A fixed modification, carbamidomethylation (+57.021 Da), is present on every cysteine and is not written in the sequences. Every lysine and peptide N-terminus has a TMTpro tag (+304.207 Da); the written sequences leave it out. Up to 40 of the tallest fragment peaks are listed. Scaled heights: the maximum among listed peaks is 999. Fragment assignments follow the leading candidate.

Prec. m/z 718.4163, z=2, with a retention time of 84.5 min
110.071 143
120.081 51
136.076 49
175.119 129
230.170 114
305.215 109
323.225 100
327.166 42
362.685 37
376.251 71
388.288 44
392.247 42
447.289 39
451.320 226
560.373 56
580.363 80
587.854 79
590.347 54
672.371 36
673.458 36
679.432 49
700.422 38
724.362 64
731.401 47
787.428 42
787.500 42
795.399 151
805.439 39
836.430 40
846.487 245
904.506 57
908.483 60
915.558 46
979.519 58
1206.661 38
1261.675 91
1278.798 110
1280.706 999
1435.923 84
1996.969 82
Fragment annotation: y7 at 846.487, y1 at 175.119, tag ion at 305.215, b1 at 376.251, b6 at 904.506, b3 at 590.347, b5-H2O at 787.428, b5 at 805.439, y6-H2O at 700.422
Peptide call: AVDQSVLLMR
Estimated probability: 99%
Other contenders: none close
Calculated mass: 1434.8189 Da | Backbone bonds with an ion: 5 of 9 | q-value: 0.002 | Protein: Alpha-2-macroglobulin (A2M, Q7SIH1)

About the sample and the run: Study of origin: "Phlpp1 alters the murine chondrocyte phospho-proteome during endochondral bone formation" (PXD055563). The material is from Mus musculus. Experimental condition: material: chondrocytes; extract: total protein (unenriched); fraction: 06. For digestion, trypsin was used. The measurements were made on Orbitrap Fusion Lumos.